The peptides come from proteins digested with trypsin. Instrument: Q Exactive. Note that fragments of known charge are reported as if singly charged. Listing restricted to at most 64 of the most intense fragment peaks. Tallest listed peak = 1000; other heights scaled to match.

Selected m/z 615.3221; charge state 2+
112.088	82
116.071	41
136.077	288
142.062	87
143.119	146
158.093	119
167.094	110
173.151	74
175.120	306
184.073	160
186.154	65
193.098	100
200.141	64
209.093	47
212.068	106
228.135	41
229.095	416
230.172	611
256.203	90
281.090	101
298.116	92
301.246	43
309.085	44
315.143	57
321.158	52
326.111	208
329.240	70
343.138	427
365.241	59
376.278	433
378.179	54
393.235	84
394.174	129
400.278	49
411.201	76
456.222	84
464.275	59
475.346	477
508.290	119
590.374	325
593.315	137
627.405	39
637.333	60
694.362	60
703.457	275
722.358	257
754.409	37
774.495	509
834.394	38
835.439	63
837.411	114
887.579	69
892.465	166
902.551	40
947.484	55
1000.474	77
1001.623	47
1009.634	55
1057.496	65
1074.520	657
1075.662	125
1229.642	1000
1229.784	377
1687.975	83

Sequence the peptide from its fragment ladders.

Precursor (2+) at m/z 615.3221: neutral mass 1228.630 Da.

y series, C-terminal residue first, counted from water plus a proton (19.018):
y1 175.120: +156.102 = R
y? 508.290: +333.170 = a gap of unknown composition
y? 637.333: +129.043 = E
y? 837.411: +200.078 = possibly A + E (order not shown)
Last y ion to whole peptide (MH+): 392.23 = Y with the terminal +229.16

b-ion series, N-terminus onward, starting at 1.007 (a proton):
b1 393.235: +392.228 = Y with the terminal +229.16
b2 464.275: +71.040 = A
b3 593.315: +129.040 = E
b4 722.358: +129.043 = E
b5 835.439: +113.081 = L/I
b6 892.465: +57.026 = G
Whole peptide (MH+, less water) minus the last b ion: 319.16 = possibly R + Y (order not shown)

Across the two ladders, b 892.465 to the complement of y 175.120: 163.06 = Y

The spectrum is assigned to [+229.1629]-YAEELGYR, calculated mass 1228.629 Da. The mass differences alone cannot distinguish L from I.

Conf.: 99%
Peak identities: 175.120 is y1; 508.290 is y4; 637.333 is y5; 837.411 is y7; 393.235 is b1; 464.275 is b2; 593.315 is b3; 722.358 is b4; 835.439 is b5; 892.465 is b6; 158.093 is y1-NH3; 321.158 is y2-NH3; 378.179 is y3-NH3; 365.241 is a1; 694.362 is a4; 1229.642 is prec; 112.088 is Imm-R-NH3; 136.077 is Imm-Y; 230.172 is intact tag